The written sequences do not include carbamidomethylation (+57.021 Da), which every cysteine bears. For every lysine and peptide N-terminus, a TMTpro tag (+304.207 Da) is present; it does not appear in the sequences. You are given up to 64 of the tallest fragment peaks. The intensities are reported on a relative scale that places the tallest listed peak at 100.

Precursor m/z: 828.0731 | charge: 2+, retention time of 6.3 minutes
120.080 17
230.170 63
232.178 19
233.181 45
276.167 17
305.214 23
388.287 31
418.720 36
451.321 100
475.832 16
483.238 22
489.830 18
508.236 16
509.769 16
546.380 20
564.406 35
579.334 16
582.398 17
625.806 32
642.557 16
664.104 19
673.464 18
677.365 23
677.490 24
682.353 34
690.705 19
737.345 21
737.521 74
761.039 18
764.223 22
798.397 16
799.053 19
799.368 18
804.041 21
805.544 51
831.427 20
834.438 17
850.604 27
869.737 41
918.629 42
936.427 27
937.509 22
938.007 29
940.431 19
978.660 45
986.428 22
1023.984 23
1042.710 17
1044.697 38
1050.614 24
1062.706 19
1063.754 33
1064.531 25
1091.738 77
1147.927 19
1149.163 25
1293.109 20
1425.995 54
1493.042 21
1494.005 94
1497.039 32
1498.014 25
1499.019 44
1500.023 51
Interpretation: KLAVAIK
Confidence: 0.60
Observed mass: 1654.132 Da
Peak identities: 305.214 is whole tag, 451.321 is y1, 546.380 is b5²⁺, 564.406 is y2, 737.521 is b1, 805.544 is y5, 850.604 is b2, 918.629 is y6, 1063.754 is a5, 1091.738 is b5

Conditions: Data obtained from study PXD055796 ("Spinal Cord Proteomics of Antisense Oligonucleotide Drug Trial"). organism=Homo sapiens. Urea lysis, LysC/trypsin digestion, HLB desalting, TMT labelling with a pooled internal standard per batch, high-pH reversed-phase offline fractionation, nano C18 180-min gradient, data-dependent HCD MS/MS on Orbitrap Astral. Recorded for this sample: run type: fraction series; material: spinal cord tissue; extract: high-pH reversed-phase peptide fraction; fraction: 55. Protease: trypsin. Fragmentation: HCD; instrument: Orbitrap Astral.